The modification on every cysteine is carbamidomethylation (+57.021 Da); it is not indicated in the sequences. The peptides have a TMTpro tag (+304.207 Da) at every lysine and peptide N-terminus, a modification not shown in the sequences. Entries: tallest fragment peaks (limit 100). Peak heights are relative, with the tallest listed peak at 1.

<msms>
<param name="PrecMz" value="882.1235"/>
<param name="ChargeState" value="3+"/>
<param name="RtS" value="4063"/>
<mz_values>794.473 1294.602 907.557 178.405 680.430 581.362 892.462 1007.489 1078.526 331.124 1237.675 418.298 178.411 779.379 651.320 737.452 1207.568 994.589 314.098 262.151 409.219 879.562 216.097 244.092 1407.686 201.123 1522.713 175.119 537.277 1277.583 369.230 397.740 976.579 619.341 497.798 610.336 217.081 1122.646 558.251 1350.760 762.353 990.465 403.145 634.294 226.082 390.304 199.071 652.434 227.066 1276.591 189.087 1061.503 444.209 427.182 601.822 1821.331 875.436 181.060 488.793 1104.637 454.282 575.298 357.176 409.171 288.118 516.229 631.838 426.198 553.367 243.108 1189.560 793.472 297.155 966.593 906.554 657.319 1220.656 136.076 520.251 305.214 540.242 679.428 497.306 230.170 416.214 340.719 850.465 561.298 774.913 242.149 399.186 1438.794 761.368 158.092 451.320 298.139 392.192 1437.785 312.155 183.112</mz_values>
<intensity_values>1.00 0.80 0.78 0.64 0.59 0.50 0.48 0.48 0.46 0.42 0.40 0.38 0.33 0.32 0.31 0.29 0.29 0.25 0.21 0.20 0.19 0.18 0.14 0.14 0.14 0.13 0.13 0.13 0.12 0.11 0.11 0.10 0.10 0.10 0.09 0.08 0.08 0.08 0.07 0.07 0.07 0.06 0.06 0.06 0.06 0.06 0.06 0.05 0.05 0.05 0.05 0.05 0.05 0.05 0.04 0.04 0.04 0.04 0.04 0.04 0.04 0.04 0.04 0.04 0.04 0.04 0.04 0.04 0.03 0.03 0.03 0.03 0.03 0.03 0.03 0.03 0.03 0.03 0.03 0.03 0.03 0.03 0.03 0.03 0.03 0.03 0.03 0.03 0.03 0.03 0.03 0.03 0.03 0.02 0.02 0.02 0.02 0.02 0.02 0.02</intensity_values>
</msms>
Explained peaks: y1 +R at 175.119 | y2 +S at 262.151 | y3 +F at 409.219 | y4 +Q at 537.277 | y5 +N at 651.320 | y6 +Q at 779.379 | y7 +L at 892.462 | y8 +D at 1007.489 | y9 +A at 1078.526 | y10 +E at 1207.568 | y11 +S at 1294.602 | y12 +I at 1407.686 | y13 +D at 1522.713 | b1 +L at 418.298 | b2 +Y at 581.362 | b3 +V at 680.430 | b4 +G at 737.452 | b5 +G at 794.473 | b6 +L at 907.557 | b7 +S at 994.589 | b8 +Q at 1122.646 | b9 +D at 1237.675 | b10 +I at 1350.760 | b11 +S at 1437.785 | y1-NH3 at 158.092 | y3-NH3 at 392.192 | y4-NH3 at 520.251 | y5-NH3 at 634.294 | y6-H2O at 761.368 | y6-NH3 at 762.353 | y7-NH3 at 875.436 | y8-NH3 at 990.465 | y9-NH3 at 1061.503 | y10-H2O at 1189.560 | y11-H2O at 1276.591 | y11-NH3 at 1277.583 | b7-H2O at 976.579 | b8-H2O at 1104.637 | b9-NH3 at 1220.656 | a1 at 390.304 | a2 at 553.367 | a3 at 652.434 | a6 at 879.562 | a7 at 966.593 | int(LS-H2O) at 183.112 | int(SE-CO) at 189.087 | int(SE-H2O) at 199.071 | int(LS) at 201.123 | int(SQ) at 216.097 | int(SE) at 217.081 | int(LQ) at 242.149 | int(QN) at 243.108 | int(QD) at 244.092 | int(SEA) at 288.118 | int(SQD) at 331.124 | int(QDI) at 357.176 | int(SEAD) at 403.145 | int(LSQD) at 444.209 | immonium Y at 136.076 | tag ion at 305.214 | b11 M+1 at 1438.794
Sequence: LYVGGLSQDISEADLQNQFSR
Confidence: firm
Lower-ranked matches: -
Theoretical neutral mass: 2643.3465 Da
Share of listed intensity explained: 80%
Bond coverage: 20 of 20
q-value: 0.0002
Source protein: Nucleolar protein 8 (NOL8, Q76FK4)
Observed mass: 2643.349 Da
Residues whose order the peaks leave open: none

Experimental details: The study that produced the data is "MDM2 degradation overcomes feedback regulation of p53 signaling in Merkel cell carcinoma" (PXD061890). Biological source: Homo sapiens. The sample was digested using trypsin. Fragmentation by HCD; spectra measured on Orbitrap Fusion Lumos.